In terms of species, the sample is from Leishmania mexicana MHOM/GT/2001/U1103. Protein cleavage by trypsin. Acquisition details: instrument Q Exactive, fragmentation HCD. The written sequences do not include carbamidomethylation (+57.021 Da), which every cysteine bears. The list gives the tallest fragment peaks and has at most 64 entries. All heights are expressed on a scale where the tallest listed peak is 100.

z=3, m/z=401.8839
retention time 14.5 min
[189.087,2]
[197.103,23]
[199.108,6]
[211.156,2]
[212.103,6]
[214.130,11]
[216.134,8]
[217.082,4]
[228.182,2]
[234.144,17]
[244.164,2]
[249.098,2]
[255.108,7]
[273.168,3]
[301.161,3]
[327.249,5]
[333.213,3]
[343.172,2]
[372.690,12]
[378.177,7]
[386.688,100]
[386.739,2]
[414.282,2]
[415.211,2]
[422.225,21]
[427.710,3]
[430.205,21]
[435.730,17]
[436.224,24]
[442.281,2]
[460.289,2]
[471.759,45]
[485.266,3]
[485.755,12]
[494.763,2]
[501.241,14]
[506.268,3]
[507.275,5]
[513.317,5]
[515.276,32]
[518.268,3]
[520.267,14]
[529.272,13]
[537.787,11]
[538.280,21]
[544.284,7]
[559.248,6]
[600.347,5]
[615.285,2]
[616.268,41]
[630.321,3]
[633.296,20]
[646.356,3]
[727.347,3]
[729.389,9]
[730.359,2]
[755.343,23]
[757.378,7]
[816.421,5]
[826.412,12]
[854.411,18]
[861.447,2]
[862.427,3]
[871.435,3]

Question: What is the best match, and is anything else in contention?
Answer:
- GRSEADRVVSK, 90%

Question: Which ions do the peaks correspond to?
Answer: y2+ at 234.144; y3+ at 333.213; b2+ at 214.130; b3+ at 301.161; b4+ at 430.205; b5+ at 501.241; b6+ at 616.268; b7++ at 386.688; b8+ at 871.435; b8++ at 436.224; b9++ at 485.755; b10++ at 529.272; y2-H2O+ at 216.134; b2-NH3+ at 197.103; b7-NH3+ at 755.343; b7-NH3++ at 378.177; b8-NH3+ at 854.411; b8-NH3++ at 427.710; b10-H2O++ at 520.267; a3+ at 273.168; int SE-CO at 189.087; int SE at 217.082; int ADR at 343.172